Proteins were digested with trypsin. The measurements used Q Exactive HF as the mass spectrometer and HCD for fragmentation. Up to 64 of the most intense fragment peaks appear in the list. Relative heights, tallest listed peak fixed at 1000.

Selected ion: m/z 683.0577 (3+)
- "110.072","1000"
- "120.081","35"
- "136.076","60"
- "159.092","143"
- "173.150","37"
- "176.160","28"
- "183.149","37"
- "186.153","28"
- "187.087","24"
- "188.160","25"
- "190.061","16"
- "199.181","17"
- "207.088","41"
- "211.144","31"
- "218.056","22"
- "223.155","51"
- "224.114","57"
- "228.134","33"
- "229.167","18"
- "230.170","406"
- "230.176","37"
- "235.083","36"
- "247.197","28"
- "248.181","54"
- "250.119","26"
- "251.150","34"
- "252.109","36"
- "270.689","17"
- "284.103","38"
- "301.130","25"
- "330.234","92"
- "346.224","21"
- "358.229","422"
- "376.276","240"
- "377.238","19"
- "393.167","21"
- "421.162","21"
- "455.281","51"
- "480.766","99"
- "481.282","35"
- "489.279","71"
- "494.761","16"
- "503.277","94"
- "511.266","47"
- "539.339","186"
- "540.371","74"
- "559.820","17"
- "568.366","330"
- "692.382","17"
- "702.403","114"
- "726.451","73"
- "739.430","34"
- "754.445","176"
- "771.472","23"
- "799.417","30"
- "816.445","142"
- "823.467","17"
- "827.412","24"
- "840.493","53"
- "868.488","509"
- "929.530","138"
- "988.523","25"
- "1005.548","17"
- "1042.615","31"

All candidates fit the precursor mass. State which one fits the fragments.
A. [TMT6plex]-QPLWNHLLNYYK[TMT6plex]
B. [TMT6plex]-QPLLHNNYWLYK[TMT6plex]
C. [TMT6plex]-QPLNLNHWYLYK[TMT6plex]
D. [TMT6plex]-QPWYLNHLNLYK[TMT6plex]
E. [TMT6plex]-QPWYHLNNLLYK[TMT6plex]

Answer A: [TMT6plex]-QPLWNHLLNYYK[TMT6plex]. The number of matched b and y ions is 14 for A, 5 for B, 5 for C, 4 for D and 4 for E.

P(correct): 0.99
Peak labels:
110.072  imm(H)
136.076  imm(Y)
159.092  imm(W)
183.149  int PL-CO
211.144  int PL
223.155  int HL-CO
224.114  int NH-CO
228.134  int LN
230.170  cleaved tag
251.150  int HL
252.109  int NH
301.130  int WN
330.234  a1
358.229  b1
376.276  y1
455.281  b2
494.761  b6-NH3(2+)
503.277  b6(2+)
511.266  int PLWN
539.339  y2
540.371  a3
559.820  b7(2+)
568.366  b3
702.403  y3
726.451  a4
754.445  b4
799.417  y4-NH3
816.445  y4
840.493  a5
868.488  b5
929.530  y5
988.523  b6-NH3
1005.548  b6
1042.615  y6